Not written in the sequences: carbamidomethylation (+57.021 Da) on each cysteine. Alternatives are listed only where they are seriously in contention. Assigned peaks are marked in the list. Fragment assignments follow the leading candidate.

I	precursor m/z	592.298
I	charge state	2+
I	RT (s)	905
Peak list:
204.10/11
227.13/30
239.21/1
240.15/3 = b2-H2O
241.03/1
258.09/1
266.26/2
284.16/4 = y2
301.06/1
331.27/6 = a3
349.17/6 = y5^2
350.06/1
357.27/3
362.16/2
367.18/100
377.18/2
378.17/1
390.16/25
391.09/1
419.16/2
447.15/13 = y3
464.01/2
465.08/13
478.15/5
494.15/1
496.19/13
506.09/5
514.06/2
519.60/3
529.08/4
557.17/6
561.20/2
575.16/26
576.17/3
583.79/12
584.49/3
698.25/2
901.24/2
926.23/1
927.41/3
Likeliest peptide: EQTQHLYHK - 0.90
Mods: none
Elemental formula: C52H78N16O16
Cleavages seen: 3 of 8
Source protein: General stress protein 16O (yocK, P80872)
Taxon: Bacillus subtilis

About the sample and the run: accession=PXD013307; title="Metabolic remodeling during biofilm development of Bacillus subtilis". The sample analysed here came from Bacillus subtilis subsp. subtilis NCIB 3610 = ATCC 6051 = DSM 10. Experimental condition: strain: NCIB 3610; material: pellicle biofilm cells; time: 32 h. Proteolytic enzyme: trypsin. Note that fragmentation was by HCD. Expect fragment mass errors of up to 0.5 m/z.